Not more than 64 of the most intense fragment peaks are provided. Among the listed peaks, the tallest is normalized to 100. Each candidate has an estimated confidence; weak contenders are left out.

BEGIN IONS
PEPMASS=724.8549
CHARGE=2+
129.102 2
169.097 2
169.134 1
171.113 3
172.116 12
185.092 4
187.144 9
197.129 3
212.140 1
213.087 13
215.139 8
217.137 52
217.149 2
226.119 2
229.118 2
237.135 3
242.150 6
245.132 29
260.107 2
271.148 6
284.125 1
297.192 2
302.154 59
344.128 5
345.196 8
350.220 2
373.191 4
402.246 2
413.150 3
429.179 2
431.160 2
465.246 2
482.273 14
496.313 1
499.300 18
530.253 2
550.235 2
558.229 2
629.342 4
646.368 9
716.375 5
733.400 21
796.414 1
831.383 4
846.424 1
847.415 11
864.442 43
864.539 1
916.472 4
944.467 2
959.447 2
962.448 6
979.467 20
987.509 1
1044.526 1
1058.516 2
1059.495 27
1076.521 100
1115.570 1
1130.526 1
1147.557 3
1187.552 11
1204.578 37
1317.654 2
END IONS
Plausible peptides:
* MLGAPDMSFPRLN [almost certain, 99%]
Mods: none | Calculated mass: 1447.6952 Da | Error: +0.0 ppm | Neutral mass: 1447.695 Da | Termini: one end was not made by the enzyme | Order taken from the database: R11-N13
Fragment matches:
1076.521,y9
302.154,b3
217.137,a2
864.442,y7
1204.578,y11
245.132,b2
1059.495,y9-NH3
733.400,y6
979.467,y8
499.300,y4
482.273,y4-NH3
213.087,internal-PD
847.415,y7-NH3
1187.552,y11-NH3
646.368,y5
345.196,a4
242.150,internal-LGA
962.448,y8-NH3
716.375,y6-NH3
344.128,internal-PDM
185.092,internal-PD-CO
629.342,y5-NH3
373.191,b4
171.113,internal-LG
1147.557,y10
226.119,internal-GAP
431.160,internal-PDMS
1317.654,y12
530.253,y9-NH3++
402.246,y3
169.097,internal-AP
229.118,y2-NH3
1058.516,y9-H2O
1130.526,y10-NH3
284.125,internal-APD
846.424,y7-H2O

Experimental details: Organism: Caenorhabditis elegans. The sample: strain: syp-4::ha(ie29); gfp::cosa-1(meIs8); genotype: HA-tagged SYP-4, GFP-tagged COSA-1; material: meiotic nuclei from germline; time: young adult (48 hours after L1); medium: peptone-enriched nematode growth medium with E. coli OP50; treatment: bait: anti-HA antibody (SYP-4::HA); extract: anti-HA immunoprecipitation, in-gel digestion. Peptides were produced with chymotrypsin as the protease.